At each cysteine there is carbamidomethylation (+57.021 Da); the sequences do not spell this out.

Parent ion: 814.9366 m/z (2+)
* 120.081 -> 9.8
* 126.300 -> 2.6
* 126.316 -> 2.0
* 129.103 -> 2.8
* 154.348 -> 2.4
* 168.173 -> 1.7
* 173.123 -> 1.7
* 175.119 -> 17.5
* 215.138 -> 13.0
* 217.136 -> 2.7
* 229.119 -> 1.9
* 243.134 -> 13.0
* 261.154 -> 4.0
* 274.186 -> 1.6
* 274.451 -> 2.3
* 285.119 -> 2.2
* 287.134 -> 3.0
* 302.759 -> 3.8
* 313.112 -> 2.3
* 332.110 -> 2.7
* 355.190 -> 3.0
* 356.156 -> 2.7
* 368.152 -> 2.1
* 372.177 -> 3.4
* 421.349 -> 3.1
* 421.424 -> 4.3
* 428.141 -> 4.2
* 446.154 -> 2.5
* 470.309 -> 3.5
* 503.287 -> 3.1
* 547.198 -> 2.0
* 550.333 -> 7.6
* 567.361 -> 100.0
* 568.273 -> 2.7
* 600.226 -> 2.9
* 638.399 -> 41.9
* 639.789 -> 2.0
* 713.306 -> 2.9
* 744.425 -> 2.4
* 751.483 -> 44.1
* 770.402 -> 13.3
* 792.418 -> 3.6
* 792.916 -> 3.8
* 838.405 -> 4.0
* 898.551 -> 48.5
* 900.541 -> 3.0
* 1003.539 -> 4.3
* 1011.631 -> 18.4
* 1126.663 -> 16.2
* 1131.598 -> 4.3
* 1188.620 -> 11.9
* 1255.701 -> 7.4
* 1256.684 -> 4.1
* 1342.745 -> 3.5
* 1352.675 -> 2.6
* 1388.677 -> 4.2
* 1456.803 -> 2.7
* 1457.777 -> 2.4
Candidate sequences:
1. ATGGSEDLFLAPPVVR	very high, 99%
Modified residues: none; Chemical formula: C73H117N19O23; Calculated mass: 1627.8570 Da; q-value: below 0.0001; From protein: Myomesin and myosin binding protein (MnM, Q9VZT8); Species: Drosophila melanogaster; Residues whose order the peaks leave open: A1-G4, P13-V14
Assigned peaks:
y1+ +R: 175.12
y2+ +V: 274.19
y4+ +PV: 470.31
y5+ +P: 567.36
y6+ +A: 638.40
y7+ +L: 751.48
y8+ +F: 898.55
y9+ +L: 1011.63
y10+ +D: 1126.66
y11+ +E: 1255.70
y12+ +S: 1342.75
b4+: 287.13
y5-NH3+: 550.33
b5-H2O+: 356.16
b7-H2O+: 600.23
b8-H2O+: 713.31
int. DL: 229.12
int. SED: 332.11
imm. F: 120.08
Probably mixed in: LEEAGGATSAQIELNK (2+), giving b2+ 243.13, y2+ 261.15, b3+ 372.18, y6+ 744.43, y9+ 1003.54, y11+ 1131.60, y12+ 1188.62

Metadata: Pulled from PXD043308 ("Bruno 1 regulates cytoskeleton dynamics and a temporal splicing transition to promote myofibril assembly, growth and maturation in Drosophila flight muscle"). Sample origin: Drosophila melanogaster. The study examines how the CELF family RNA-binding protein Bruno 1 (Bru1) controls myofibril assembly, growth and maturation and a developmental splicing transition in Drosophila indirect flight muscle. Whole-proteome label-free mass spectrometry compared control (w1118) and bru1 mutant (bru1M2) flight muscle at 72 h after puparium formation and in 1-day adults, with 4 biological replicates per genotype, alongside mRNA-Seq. Recorded for this sample: material: flight muscle. Protease: trypsin. How were the spectra acquired? On Q Exactive HF, using HCD.